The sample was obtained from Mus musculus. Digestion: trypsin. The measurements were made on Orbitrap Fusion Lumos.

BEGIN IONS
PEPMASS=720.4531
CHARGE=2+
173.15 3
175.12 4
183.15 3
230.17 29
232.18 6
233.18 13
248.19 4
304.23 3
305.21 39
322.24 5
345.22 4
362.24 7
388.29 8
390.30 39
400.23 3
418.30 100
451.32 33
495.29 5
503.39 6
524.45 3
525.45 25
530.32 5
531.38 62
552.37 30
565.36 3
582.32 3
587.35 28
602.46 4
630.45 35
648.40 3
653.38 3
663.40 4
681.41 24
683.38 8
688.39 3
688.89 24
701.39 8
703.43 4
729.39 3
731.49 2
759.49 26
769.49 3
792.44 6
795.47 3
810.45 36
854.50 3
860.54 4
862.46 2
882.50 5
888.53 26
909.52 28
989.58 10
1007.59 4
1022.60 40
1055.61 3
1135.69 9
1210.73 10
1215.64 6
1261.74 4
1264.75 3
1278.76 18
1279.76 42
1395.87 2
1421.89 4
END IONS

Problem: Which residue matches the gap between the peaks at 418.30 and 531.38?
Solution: The gap is 113.08, which matches leucine or isoleucine (L/I), residue mass 113.08.

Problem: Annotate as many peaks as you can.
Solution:
mz,ion
451.32,y(1) +K(tmtpro)
552.37,y(2) +T
681.41,y(3) +E
810.45,y(4) +E
909.52,y(5) +V
1022.60,y(6) +I
418.30,b(1) +(tmtpro)-I
531.38,b(2) +I
630.45,b(3) +V
759.49,b(4) +E
888.53,b(5) +E
989.58,b(6) +T
663.40,y(3)-H2O
792.44,y(4)-H2O
390.30,a(1)
503.39,a(2)
602.46,a(3)
731.49,a(4)
860.54,a(5)
305.21,intact tag

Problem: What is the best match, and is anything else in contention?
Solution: (tmtpro)-IIVEETK(tmtpro)
Certainty: 99%